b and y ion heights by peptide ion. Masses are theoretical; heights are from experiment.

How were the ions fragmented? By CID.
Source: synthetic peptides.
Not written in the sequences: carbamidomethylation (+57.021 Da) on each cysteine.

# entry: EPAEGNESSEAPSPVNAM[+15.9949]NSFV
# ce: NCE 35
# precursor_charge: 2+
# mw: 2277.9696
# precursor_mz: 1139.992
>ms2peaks
mz 352.187 intens 7 [y3]
mz 427.182 intens 10 [b4]
mz 466.230 intens 34 [y4]
mz 484.204 intens 12 [b5]
mz 598.247 intens 31 [b6]
mz 613.265 intens 53 [y5]
mz 684.302 intens 28 [y6]
mz 727.289 intens 64 [b7]
mz 798.345 intens 108 [y7]
mz 814.321 intens 65 [b8]
mz 897.413 intens 3 [y8]
mz 901.353 intens 47 [b9]
mz 994.466 intens 631 [y9]
mz 1030.396 intens 501 [b10]
mz 1081.498 intens 131 [y10]
mz 1101.433 intens 999 [b11]
mz 1178.551 intens 908 [y11]
mz 1198.486 intens 17 [b12]
mz 1249.588 intens 545 [y12]
mz 1285.518 intens 382 [b13]
mz 1378.631 intens 42 [y13]
mz 1465.663 intens 65 [y14]
mz 1481.639 intens 360 [b15]
mz 1552.695 intens 118 [y15]
mz 1595.682 intens 97 [b16]
mz 1666.719 intens 75 [b17]
mz 1681.737 intens 39 [y16]
mz 1795.780 intens 22 [y17]
mz 1813.755 intens 164 [b18]
mz 1852.802 intens 34 [y18]
mz 1927.797 intens 13 [b19]

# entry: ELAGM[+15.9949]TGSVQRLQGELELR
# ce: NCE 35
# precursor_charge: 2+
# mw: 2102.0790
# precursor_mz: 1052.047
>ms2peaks
mz 371.193 intens 69 [b4]
mz 417.246 intens 50 [y3]
mz 518.228 intens 11 [b5]
mz 530.330 intens 298 [y4]
mz 557.322 intens 56 [y9++]
mz 573.782 intens 36 [b11++]
mz 619.276 intens 15 [b6]
mz 621.352 intens 70 [y10++]
mz 630.324 intens 45 [b12++]
mz 659.372 intens 42 [y5]
mz 670.886 intens 71 [y11++]
mz 676.297 intens 83 [b7]
mz 694.354 intens 35 [b13++]
mz 714.402 intens 75 [y12++]
mz 716.394 intens 138 [y6]
mz 742.913 intens 191 [y13++]
mz 763.329 intens 36 [b8]
mz 787.386 intens 64 [b15++]
mz 793.436 intens 280 [y14++]
mz 843.928 intens 88 [b16++]
mz 844.452 intens 102 [y7]
mz 862.398 intens 80 [b9]
mz 866.954 intens 699 [y15++]
mz 895.465 intens 111 [y16++]
mz 908.449 intens 10 [b17++]
mz 930.983 intens 223 [y17++]
mz 957.536 intens 154 [y8]
mz 987.525 intens 999 [y18++]
mz 1113.637 intens 18 [y9]
mz 1146.557 intens 50 [b11]
mz 1241.696 intens 53 [y10]
mz 1259.641 intens 54 [b12]
mz 1340.765 intens 21 [y11]
mz 1387.700 intens 71 [b13]
mz 1444.721 intens 40 [b14]
mz 1484.818 intens 14 [y13]
mz 1573.764 intens 209 [b15]
mz 1686.848 intens 37 [b16]
mz 1732.901 intens 42 [y15]
mz 1815.891 intens 252 [b17]
mz 1928.975 intens 92 [b18]

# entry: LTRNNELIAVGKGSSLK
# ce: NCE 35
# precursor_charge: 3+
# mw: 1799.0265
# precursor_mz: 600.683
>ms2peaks
mz 186.124 intens 19 [b3++]
mz 215.139 intens 14 [b2]
mz 217.634 intens 8 [y4++]
mz 243.145 intens 15 [b4++]
mz 246.145 intens 6 [y5++]
mz 260.197 intens 28 [y2]
mz 300.167 intens 15 [b5++]
mz 310.192 intens 35 [y6++]
mz 338.703 intens 79 [y7++]
mz 347.229 intens 82 [y3]
mz 364.688 intens 92 [b6++]
mz 371.240 intens 52 [b3]
mz 388.237 intens 233 [y8++]
mz 421.230 intens 148 [b7++]
mz 423.756 intens 399 [y9++]
mz 434.261 intens 67 [y4]
mz 477.772 intens 160 [b8++]
mz 480.298 intens 195 [y10++]
mz 485.283 intens 29 [b4]
mz 491.282 intens 332 [y5]
mz 513.291 intens 177 [b9++]
mz 536.840 intens 119 [y11++]
mz 562.825 intens 108 [b10++]
mz 591.336 intens 325 [b11++]
mz 619.377 intens 156 [y6]
mz 655.383 intens 66 [b12++]
mz 658.383 intens 90 [y13++]
mz 676.399 intens 999 [y7]
mz 715.404 intens 58 [y14++]
mz 727.410 intens 56 [b14++]
mz 728.369 intens 411 [b6]
mz 770.926 intens 71 [b15++]
mz 775.467 intens 561 [y8]
mz 793.455 intens 54 [y15++]
mz 827.468 intens 194 [b16++]
mz 841.453 intens 681 [b7]
mz 846.504 intens 772 [y9]
mz 954.537 intens 314 [b8]
mz 959.588 intens 227 [y10]
mz 1025.574 intens 272 [b9]
mz 1072.672 intens 25 [y11]
mz 1124.642 intens 204 [b10]
mz 1181.664 intens 42 [b11]
mz 1309.759 intens 1 [b12]

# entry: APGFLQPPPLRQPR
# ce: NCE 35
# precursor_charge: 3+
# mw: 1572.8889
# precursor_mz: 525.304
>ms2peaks
mz 169.097 intens 24 [b2]
mz 175.119 intens 1 [y1]
mz 226.119 intens 21 [b3]
mz 272.172 intens 4 [y2]
mz 278.669 intens 1 [y4++]
mz 335.211 intens 3 [y5++]
mz 373.187 intens 54 [b4]
mz 383.738 intens 2 [y6++]
mz 432.264 intens 15 [y7++]
mz 480.791 intens 714 [y8++]
mz 486.271 intens 69 [b5]
mz 544.820 intens 317 [y9++]
mz 601.362 intens 475 [y10++]
mz 614.330 intens 112 [b6]
mz 651.870 intens 5 [b12++]
mz 669.415 intens 11 [y5]
mz 674.896 intens 57 [y11++]
mz 700.396 intens 1 [b13++]
mz 703.407 intens 999 [y12++]
mz 711.382 intens 6 [b7]
mz 751.933 intens 87 [y13++]
mz 766.468 intens 5 [y6]
mz 808.435 intens 2 [b8]
mz 863.521 intens 1 [y7]
mz 905.488 intens 1 [b9]
mz 960.574 intens 1 [y8]

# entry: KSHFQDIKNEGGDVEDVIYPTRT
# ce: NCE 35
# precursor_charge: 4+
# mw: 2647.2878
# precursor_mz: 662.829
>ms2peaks
mz 210.112 intens 1 [b5+++]
mz 216.134 intens 1 [b2]
mz 237.637 intens 27 [y4++]
mz 248.454 intens 1 [b6+++]
mz 276.167 intens 7 [y2]
mz 286.149 intens 1 [b7+++]
mz 314.664 intens 1 [b5++]
mz 319.169 intens 115 [y5++]
mz 328.847 intens 1 [b8+++]
mz 353.193 intens 1 [b3]
mz 366.861 intens 3 [b9+++]
mz 372.177 intens 4 [b6++]
mz 375.711 intens 41 [y6++]
mz 377.214 intens 25 [y3]
mz 425.245 intens 5 [y7++]
mz 428.719 intens 10 [b7++]
mz 428.883 intens 10 [b11+++]
mz 474.267 intens 595 [y4]
mz 482.759 intens 3 [y8++]
mz 486.232 intens 2 [b13+++]
mz 492.767 intens 4 [b8++]
mz 500.262 intens 5 [b4]
mz 519.255 intens 12 [b14+++]
mz 547.280 intens 5 [y9++]
mz 562.269 intens 33 [b15+++]
mz 598.295 intens 3 [y16+++]
mz 614.309 intens 8 [b10++]
mz 635.990 intens 20 [y17+++]
mz 637.330 intens 563 [y5]
mz 671.329 intens 106 [b18+++]
mz 671.331 intens 106 [b12++]
mz 674.332 intens 1 [y18+++]
mz 711.349 intens 4 [y13++]
mz 717.018 intens 29 [y19+++]
mz 728.844 intens 16 [b13++]
mz 743.347 intens 10 [b6]
mz 750.414 intens 218 [y6]
mz 758.034 intens 18 [b20+++]
mz 766.041 intens 2 [y20+++]
mz 775.870 intens 3 [y14++]
mz 778.379 intens 42 [b14++]
mz 791.717 intens 5 [b21+++]
mz 811.728 intens 5 [y21+++]
mz 840.738 intens 7 [y22+++]
mz 842.900 intens 37 [b15++]
mz 843.750 intens 172 [b22+++]
mz 849.483 intens 8 [y7]
mz 856.431 intens 6 [b7]
mz 896.939 intens 2 [y16++]
mz 900.413 intens 472 [b16++]
mz 949.948 intens 999 [b17++]
mz 953.481 intens 3 [y17++]
mz 964.510 intens 10 [y8]
mz 984.526 intens 1 [b8]
mz 1006.490 intens 617 [b18++]
mz 1075.024 intens 1 [y19++]
mz 1088.021 intens 69 [b19++]
mz 1093.552 intens 2 [y9]
mz 1098.569 intens 1 [b9]
mz 1136.548 intens 1 [b20++]
mz 1148.558 intens 1 [y20++]
mz 1192.621 intens 1 [y10]
mz 1227.612 intens 1 [b10]
mz 1341.655 intens 1 [b12]
mz 1555.750 intens 1 [b14]
mz 1684.792 intens 1 [b15]

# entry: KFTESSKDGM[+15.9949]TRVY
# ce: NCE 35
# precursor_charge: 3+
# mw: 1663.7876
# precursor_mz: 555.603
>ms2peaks
mz 182.081 intens 16 [y1]
mz 189.113 intens 2 [b3++]
mz 219.129 intens 2 [y3++]
mz 269.653 intens 1 [y4++]
mz 276.171 intens 36 [b2]
mz 281.150 intens 7 [y2]
mz 297.150 intens 3 [b5++]
mz 343.171 intens 11 [y5++]
mz 371.681 intens 5 [y6++]
mz 377.218 intens 14 [b3]
mz 429.195 intens 44 [y7++]
mz 437.251 intens 23 [y3]
mz 462.227 intens 232 [b8++]
mz 490.738 intens 27 [b9++]
mz 493.242 intens 35 [y8++]
mz 506.261 intens 119 [b4]
mz 538.298 intens 249 [y4]
mz 564.255 intens 4 [b10++]
mz 580.274 intens 113 [y10++]
mz 593.293 intens 10 [b5]
mz 614.779 intens 7 [b11++]
mz 644.796 intens 39 [y11++]
mz 680.325 intens 64 [b6]
mz 685.334 intens 28 [y5]
mz 692.830 intens 16 [b12++]
mz 695.319 intens 571 [y12++]
mz 742.355 intens 311 [y6]
mz 742.364 intens 311 [b13++]
mz 768.854 intens 999 [y13++]
mz 808.420 intens 83 [b7]
mz 857.382 intens 172 [y7]
mz 923.447 intens 8 [b8]
mz 980.468 intens 5 [b9]
mz 985.477 intens 6 [y8]
mz 1072.509 intens 2 [y9]
mz 1159.541 intens 2 [y10]
mz 1288.584 intens 1 [y11]

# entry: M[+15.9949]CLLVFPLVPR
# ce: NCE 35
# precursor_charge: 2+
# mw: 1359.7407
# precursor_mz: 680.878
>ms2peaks
mz 272.172 intens 231 [y2]
mz 291.192 intens 15 [y5++]
mz 308.073 intens 155 [b2]
mz 371.240 intens 44 [y3]
mz 414.261 intens 1 [y7++]
mz 421.157 intens 355 [b3]
mz 484.324 intens 12 [y4]
mz 527.345 intens 3 [y9++]
mz 534.241 intens 341 [b4]
mz 581.377 intens 644 [y5]
mz 607.360 intens 6 [y10++]
mz 633.310 intens 526 [b5]
mz 728.445 intens 999 [y6]
mz 780.378 intens 366 [b6]
mz 827.514 intens 658 [y7]
mz 877.431 intens 10 [b7]
mz 940.598 intens 450 [y8]
mz 990.515 intens 48 [b8]
mz 1053.682 intens 146 [y9]
mz 1089.583 intens 389 [b9]
mz 1186.636 intens 5 [b10]
mz 1213.713 intens 6 [y10]

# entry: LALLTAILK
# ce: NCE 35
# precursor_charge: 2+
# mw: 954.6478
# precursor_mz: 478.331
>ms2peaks
mz 147.113 intens 15 [y1]
mz 185.128 intens 316 [b2]
mz 260.197 intens 80 [y2]
mz 273.186 intens 1 [y5++]
mz 298.213 intens 246 [b3]
mz 329.729 intens 3 [y6++]
mz 373.281 intens 57 [y3]
mz 386.271 intens 167 [y7++]
mz 411.297 intens 192 [b4]
mz 421.789 intens 8 [y8++]
mz 444.318 intens 130 [y4]
mz 512.344 intens 54 [b5]
mz 545.366 intens 479 [y5]
mz 583.381 intens 47 [b6]
mz 658.450 intens 455 [y6]
mz 696.465 intens 73 [b7]
mz 771.534 intens 999 [y7]
mz 809.549 intens 50 [b8]
mz 842.571 intens 83 [y8]